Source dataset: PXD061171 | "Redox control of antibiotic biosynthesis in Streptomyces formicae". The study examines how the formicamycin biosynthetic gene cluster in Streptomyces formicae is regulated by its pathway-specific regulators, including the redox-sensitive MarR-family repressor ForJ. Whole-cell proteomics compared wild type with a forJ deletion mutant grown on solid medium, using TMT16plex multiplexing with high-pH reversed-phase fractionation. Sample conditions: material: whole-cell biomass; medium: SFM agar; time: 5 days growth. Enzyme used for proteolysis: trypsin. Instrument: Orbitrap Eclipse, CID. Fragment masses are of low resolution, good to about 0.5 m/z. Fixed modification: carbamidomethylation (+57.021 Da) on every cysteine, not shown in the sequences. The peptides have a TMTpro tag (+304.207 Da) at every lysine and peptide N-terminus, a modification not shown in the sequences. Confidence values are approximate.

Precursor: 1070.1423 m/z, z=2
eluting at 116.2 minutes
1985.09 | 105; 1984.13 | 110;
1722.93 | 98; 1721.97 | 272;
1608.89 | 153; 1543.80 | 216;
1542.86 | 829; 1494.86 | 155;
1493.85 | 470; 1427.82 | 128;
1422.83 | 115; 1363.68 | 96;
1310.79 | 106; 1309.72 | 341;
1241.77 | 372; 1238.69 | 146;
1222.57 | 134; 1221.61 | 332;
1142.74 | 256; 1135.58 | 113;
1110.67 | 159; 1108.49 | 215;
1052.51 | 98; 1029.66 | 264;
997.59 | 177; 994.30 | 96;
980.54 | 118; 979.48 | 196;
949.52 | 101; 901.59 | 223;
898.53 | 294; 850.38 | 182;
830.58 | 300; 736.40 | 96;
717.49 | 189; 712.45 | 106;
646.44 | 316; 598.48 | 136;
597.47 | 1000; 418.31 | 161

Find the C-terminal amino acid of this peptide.
The residue is arginine (R).

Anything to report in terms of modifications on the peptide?
No reportable modification.

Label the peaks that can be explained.
ion	m/z
y(5)	597.47
y(6) +D	712.45
y(8) +GE	898.53
y(9) +V	997.59
y(10) +L	1110.67
y(11) +Q	1238.69
y(12) +A	1309.72
y(13) +I	1422.83
y(14) +A	1493.85
y(15) +D	1608.89
y(16) +L	1721.97
b(1) +I	418.31
b(3) +LD	646.44
b(4) +A	717.49
b(5) +I	830.58
b(6) +A	901.59
b(7) +Q	1029.66
b(8) +L	1142.74
b(9) +V	1241.77
b(11) +GE	1427.82
b(12) +D	1542.86
y(9)-H2O	979.48
y(11)-NH3	1221.61
y(5) isotope	598.48
y(11)-NH3 isotope	1222.57
y(12) isotope	1310.79
y(14) isotope	1494.86
b(12) isotope	1543.80
y(16) isotope	1722.93

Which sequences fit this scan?
ILDAIAQLVGEDPVLLR [99%]

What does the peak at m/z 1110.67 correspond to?
Peak at m/z 1110.67, assigned y(10): the last 10 residues (LVGEDPVLLR), charge 1+.